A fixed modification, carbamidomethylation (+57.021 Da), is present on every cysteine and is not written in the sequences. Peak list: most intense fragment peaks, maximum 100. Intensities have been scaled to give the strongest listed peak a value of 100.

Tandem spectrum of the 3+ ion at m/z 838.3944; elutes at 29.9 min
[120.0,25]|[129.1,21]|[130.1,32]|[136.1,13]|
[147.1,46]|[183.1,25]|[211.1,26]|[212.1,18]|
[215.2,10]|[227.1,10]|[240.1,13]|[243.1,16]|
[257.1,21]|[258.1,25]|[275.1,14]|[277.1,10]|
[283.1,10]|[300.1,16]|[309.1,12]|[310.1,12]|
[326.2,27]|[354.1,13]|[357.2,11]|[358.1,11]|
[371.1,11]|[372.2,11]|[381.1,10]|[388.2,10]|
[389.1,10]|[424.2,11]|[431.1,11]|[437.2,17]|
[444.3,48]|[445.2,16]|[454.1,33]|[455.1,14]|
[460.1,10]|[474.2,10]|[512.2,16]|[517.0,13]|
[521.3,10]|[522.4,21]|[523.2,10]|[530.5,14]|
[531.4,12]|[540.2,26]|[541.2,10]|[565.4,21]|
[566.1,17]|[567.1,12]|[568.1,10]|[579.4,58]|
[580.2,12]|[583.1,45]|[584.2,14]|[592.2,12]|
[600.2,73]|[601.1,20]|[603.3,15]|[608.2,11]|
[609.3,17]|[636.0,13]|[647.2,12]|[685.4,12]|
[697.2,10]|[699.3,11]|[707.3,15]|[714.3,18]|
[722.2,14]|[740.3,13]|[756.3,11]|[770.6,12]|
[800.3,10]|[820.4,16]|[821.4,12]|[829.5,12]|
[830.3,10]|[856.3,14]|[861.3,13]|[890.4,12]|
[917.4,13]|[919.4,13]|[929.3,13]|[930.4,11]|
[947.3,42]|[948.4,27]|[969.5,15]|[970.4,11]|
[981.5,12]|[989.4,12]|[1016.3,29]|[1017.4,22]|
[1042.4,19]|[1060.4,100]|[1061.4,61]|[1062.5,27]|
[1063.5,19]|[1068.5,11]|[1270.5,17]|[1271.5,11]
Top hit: EAMAHPYFLPIVNGQMNPNNQQ [firm]
Chemical formula: C110H165N31O33S2; Theoretical neutral mass: 2512.1627 Da; Intensity explained: 40%; Bonds covered: 12 of 21; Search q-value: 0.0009; Protein match: Casein kinase II subunit alpha (CkIIalpha, P08181); Location: 315-336; Taxon: Drosophila melanogaster; Measured neutral mass: 2512.161 Da
Assigned peaks:
120.0 imm(F)
136.1 imm(Y)
147.1 y1
275.1 y2
371.1 y3-H2O
389.1 y3
474.2 b8++
512.2 a5
540.2 b5
541.2 b5 isotope
579.4 b10++
583.1 y5-NH3
584.2 y5-NH3 isotope
600.2 y5
601.1 y5 isotope
609.3 a6
636.0 b11++
685.4 b12++
697.2 y6-NH3
714.3 y6
800.3 b7
929.3 b8-H2O
947.3 b8
948.4 b8 isotope
1060.4 b9
1061.4 b9 isotope
1270.5 b11
1271.5 b11 isotope

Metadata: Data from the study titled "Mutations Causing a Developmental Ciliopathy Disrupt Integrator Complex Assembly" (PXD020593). The study covers Drosophila melanogaster and Homo sapiens. Digestion: trypsin. Spectra were acquired on Orbitrap Fusion. MS2 resolution: low (0.5 m/z tolerance).